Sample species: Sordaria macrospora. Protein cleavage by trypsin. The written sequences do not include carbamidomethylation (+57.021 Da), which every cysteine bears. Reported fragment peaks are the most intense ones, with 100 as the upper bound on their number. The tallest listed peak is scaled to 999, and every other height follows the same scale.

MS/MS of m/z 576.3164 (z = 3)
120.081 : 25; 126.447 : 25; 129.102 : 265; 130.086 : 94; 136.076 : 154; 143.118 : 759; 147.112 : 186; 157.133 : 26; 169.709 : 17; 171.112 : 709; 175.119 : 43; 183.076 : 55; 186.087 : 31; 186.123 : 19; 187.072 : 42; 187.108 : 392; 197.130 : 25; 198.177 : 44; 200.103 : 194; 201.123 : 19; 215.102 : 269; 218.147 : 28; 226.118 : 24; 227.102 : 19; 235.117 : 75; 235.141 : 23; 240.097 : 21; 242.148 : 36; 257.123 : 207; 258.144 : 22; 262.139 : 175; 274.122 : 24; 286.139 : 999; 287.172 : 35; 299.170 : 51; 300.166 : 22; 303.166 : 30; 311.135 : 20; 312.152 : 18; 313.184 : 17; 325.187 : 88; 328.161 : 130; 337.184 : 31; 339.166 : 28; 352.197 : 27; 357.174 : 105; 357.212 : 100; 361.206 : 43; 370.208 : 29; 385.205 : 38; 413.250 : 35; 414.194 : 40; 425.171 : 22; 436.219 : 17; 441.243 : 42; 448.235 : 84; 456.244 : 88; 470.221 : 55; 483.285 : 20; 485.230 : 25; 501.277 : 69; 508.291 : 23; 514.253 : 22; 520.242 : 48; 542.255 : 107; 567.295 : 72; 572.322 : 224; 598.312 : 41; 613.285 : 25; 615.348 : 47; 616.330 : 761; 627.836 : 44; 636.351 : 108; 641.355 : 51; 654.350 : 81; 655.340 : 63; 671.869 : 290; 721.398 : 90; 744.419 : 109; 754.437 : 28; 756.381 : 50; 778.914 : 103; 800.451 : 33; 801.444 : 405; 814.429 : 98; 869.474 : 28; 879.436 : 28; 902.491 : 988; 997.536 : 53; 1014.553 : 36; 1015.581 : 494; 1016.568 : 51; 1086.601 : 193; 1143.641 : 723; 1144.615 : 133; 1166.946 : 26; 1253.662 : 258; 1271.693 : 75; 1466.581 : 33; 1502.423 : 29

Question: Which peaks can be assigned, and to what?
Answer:
y1: 147.112
y2: 262.139
y3: 361.206
y4: 448.235
y6: 616.330
y7: 744.419
y8: 801.444
y9: 902.491
y10: 1015.581
y10^2+: 508.291
y11: 1086.601
y12: 1143.641
y12^2+: 572.322
y13: 1271.693
y13^2+: 636.351
y14^2+: 671.869
y15^2+: 721.398
y16^2+: 778.914
y17^2+: 814.429
b2: 171.112
b3: 286.139
b4: 385.205
b5: 456.244
y1-H2O: 129.102
y1-NH3: 130.086
y6-H2O: 598.312
y13-NH3^2+: 627.836
a2: 143.118
a3: 258.144
a4: 357.212
internal QG: 186.087
internal GK: 186.123
internal AD: 187.072
internal SV: 187.108
internal AQ: 200.103
internal DV: 215.102
internal GAI: 242.148
internal AQG: 257.123
internal TGK: 287.172
internal VAQ: 299.170
internal AQGA: 328.161
internal ADVA: 357.174
internal QGAI: 370.208
internal DVAQ: 414.194
internal PASVN[Deamidated]: 470.221

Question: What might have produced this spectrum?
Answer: {"VADVAQGAITGKPASVN[Deamidated]K": "99%"}